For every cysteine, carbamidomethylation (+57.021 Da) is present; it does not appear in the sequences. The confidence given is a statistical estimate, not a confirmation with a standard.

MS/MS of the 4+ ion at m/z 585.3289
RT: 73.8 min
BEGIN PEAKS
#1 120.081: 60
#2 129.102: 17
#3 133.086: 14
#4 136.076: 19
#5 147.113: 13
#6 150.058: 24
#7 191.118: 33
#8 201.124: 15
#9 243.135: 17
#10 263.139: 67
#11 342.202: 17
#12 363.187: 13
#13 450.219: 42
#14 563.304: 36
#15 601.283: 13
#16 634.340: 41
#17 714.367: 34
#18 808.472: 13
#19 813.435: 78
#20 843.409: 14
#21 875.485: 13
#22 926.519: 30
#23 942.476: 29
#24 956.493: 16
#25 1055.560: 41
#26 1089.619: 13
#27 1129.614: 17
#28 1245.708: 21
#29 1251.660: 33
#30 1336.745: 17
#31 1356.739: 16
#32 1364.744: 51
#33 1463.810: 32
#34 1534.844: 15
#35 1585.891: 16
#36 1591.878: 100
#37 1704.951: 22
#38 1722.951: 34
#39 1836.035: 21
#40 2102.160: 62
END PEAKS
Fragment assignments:
b15	1591.88
y20-H2O	2102.16
Imm-F	120.08
b12	1364.74
y4	450.22
y6	634.34
y5	563.30
y16	1722.95
a2	191.12
b11	1251.66
b13	1463.81
b16	1704.95
y17	1836.04
y1-H2O	129.10
a12	1336.75
y15	1585.89
internal LS	201.12
b14	1534.84
y9	875.49
y1	147.11
y3	363.19
Putative peptide: AFQGVIHNIRDLVAGLALSSEK
ID confidence: 99%
Other candidates: none found
Mods: none | Error: +2.6 ppm | Backbone bonds with an ion: 13 of 21 | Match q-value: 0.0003

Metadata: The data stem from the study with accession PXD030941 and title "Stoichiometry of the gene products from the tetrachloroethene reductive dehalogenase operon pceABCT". Digestion enzyme: trypsin. Source instrument: Orbitrap Exploris 480.